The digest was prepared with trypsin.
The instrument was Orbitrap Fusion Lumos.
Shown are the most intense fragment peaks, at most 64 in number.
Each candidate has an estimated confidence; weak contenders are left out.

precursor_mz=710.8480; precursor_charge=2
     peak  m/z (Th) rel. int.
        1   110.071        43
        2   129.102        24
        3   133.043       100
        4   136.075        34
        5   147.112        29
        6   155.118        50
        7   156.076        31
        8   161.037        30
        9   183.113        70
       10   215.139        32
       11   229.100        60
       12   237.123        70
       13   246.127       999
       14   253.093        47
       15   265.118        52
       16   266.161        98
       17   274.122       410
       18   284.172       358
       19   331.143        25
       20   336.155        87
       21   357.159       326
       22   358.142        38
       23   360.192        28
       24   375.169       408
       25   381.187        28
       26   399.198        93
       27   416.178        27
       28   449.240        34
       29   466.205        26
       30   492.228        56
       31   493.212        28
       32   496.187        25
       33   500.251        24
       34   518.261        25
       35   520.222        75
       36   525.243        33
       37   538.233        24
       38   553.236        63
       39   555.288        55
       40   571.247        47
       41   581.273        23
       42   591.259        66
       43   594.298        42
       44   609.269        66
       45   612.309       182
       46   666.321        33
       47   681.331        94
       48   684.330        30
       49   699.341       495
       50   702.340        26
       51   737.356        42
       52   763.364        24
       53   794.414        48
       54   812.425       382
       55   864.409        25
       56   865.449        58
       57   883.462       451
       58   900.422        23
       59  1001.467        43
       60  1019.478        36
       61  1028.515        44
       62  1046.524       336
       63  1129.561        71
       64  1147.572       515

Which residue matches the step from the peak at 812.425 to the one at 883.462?
For a gap of 71.037, the match is alanine (A), with residue mass 71.037.

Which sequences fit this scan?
{"C(+57.02)LTYAISGGVDHK": "99%"}

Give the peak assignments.
mz,ion
110.071,immonium H
129.102,y1-18
133.043,a1
136.075,immonium Y
147.112,y1
215.139,internal LT
237.123,internal TY-28
246.127,a2
253.093,internal DH
265.118,internal TY
266.161,y2-18
274.122,b2
284.172,y2
336.155,internal TYA
357.159,b3-18
375.169,b3
381.187,y3-18
399.198,y3
449.240,internal LTYA
520.222,b4-18
538.233,b4
555.288,y5
581.273,a5
591.259,b5-18
594.298,y6-18
609.269,b5
612.309,y6
681.331,y7-18
699.341,y7
702.340,p-17^2+
794.414,y8-18
812.425,y8
865.449,y9-18
883.462,y9
1028.515,y10-18
1046.524,y10
1129.561,y11-18
1147.572,y11